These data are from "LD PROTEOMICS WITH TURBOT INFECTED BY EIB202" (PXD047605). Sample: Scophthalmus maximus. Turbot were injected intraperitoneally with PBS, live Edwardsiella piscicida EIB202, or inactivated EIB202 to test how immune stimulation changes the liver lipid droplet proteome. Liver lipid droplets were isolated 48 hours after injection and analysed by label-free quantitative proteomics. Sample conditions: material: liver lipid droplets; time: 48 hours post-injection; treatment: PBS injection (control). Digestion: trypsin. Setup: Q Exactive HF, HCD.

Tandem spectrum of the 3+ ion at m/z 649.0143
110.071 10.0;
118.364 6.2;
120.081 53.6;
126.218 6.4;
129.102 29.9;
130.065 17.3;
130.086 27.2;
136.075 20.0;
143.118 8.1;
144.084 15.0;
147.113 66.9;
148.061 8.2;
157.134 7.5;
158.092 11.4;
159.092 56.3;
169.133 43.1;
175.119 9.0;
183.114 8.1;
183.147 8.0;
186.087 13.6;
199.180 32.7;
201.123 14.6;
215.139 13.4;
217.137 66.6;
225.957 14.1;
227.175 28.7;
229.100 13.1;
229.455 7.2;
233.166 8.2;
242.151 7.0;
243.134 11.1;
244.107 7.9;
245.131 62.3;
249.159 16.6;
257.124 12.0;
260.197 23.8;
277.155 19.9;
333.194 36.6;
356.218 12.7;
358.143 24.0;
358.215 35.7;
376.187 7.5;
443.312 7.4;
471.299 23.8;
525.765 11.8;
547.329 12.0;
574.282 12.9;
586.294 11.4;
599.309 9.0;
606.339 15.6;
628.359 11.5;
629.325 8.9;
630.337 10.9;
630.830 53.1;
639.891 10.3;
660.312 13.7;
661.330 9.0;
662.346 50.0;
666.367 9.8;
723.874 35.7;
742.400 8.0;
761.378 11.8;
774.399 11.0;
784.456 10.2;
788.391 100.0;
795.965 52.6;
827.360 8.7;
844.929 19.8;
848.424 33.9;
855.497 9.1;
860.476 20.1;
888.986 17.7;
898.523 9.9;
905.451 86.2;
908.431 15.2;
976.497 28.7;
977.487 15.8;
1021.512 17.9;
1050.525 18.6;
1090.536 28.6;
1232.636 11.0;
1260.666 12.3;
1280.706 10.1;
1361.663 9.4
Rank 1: LMIIIEAANAGWDTLWK
Confidence: 99%
Mods: none; Elemental formula: C91H141N21O24S; Monoisotopic mass: 1944.0179 Da; Intensity explained: 39%; Backbone bonds with an ion: 13 of 16; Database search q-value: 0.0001; Measured neutral mass: 1944.021 Da; Order not shown by the fragments: L1-M2, E6-A7, T14-L15
Annotation:
ion	m/z
y1-H2O	129.10
y1-NH3	130.09
y1	147.11
immonium W	159.09
a2	217.14
b2	245.13
internal-AAN	257.12
y2	333.19
internal-IIE	356.22
b3	358.22
b4	471.30
y4	547.33
y5	662.35
b7	784.46
y6	848.42
b8	855.50
y7	905.45
y8	976.50
y9	1090.54
y12	1361.66